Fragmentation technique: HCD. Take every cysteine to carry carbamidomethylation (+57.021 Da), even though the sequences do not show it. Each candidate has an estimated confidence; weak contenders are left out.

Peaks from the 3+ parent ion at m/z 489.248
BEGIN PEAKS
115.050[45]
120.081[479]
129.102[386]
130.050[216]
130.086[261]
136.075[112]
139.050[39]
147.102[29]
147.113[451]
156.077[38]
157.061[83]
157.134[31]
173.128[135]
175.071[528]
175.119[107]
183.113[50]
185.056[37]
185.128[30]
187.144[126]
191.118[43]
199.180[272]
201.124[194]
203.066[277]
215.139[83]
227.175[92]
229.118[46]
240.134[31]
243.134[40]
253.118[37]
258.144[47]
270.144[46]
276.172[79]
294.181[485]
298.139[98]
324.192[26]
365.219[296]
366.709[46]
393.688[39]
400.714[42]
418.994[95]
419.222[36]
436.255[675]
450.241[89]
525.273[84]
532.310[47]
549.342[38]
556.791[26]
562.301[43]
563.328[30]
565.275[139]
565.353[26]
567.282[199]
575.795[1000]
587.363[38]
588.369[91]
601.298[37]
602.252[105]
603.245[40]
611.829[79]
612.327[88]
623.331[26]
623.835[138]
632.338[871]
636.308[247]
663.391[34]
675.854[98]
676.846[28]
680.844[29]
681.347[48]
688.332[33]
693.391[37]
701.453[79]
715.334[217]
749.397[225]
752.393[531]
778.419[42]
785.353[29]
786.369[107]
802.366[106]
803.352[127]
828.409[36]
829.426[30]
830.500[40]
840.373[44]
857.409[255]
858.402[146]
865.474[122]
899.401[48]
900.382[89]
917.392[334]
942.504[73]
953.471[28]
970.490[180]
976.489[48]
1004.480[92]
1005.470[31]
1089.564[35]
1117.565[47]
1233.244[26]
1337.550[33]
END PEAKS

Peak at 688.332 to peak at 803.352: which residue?
Observed 115.020, residue mass 115.027, matched to aspartate (D).

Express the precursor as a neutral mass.
1464.722 Da. Working: subtract the proton mass 1.00728 from the m/z, then multiply by 3.

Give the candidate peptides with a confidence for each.
DSITRDDNIAAFK (very high)

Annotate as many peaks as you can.
120.081: imm F
129.102: y1-H2O
130.086: y1-NH3
147.113: y1
157.134: internal IA-CO
173.128: internal SI-CO
175.071: a2
183.113: y3++
185.056: b2-H2O
185.128: internal IA
187.144: internal IT-CO
201.124: internal SI
203.066: b2
215.139: internal IT
276.172: y2-H2O
294.181: y2
298.139: b3-H2O
365.219: y3
436.255: y4
525.273: y9++
532.310: y5-NH3
549.342: y5
567.282: y10-NH3++
575.795: y10++
623.331: y11-H2O++
632.338: y11++
675.854: y12++
688.332: b6
803.352: b7
917.392: b8